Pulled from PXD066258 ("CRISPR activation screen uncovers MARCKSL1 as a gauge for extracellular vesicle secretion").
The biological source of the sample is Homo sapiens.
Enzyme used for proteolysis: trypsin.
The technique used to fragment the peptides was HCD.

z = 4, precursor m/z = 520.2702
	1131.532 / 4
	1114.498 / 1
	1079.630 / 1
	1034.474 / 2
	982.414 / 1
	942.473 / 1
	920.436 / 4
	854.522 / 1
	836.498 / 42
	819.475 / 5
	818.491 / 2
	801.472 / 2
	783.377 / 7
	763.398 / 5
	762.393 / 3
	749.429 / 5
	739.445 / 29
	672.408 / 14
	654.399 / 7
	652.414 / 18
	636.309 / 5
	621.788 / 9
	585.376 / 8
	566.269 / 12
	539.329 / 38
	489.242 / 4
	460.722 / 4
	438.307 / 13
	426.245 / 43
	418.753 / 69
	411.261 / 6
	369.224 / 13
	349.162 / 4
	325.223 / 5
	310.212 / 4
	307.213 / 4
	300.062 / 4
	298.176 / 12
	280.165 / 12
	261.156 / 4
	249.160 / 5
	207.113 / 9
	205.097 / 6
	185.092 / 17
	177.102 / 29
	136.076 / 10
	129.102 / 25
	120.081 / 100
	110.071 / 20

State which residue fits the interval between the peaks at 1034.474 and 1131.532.
The observed gap, 97.058, agrees with the residue mass of proline (P), 97.053.

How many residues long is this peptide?
Number of residues: 17.

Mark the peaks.
261.16 → y(2) +NK
489.24 → y(4) +NN
636.31 → y(5) +F
783.38 → y(6) +F
920.44 → y(7) +H
460.72 → y(7)^2+
1034.47 → y(8) +N
1131.53 → y(9) +P
566.27 → y(9)^2+
325.22 → b(3) +KPV
438.31 → b(4) +L
585.38 → b(5) +F
672.41 → b(6) +S
819.48 → b(7) +F
129.10 → y(1)-H2O
1114.50 → y(9)-NH3
621.79 → y(10)-NH3^2+
307.21 → b(3)-H2O
654.40 → b(6)-H2O
801.47 → b(7)-H2O
310.21 → int PVL
349.16 → int PNH
110.07 → imm H
120.08 → imm F

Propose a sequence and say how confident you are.
KPVLFSFQPNHFFNNNK
Chance of being right: 99%

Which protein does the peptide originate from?
Intermembrane lipid transfer protein VPS13A (VPS13A, Q96RL7), residues 2242 to 2258.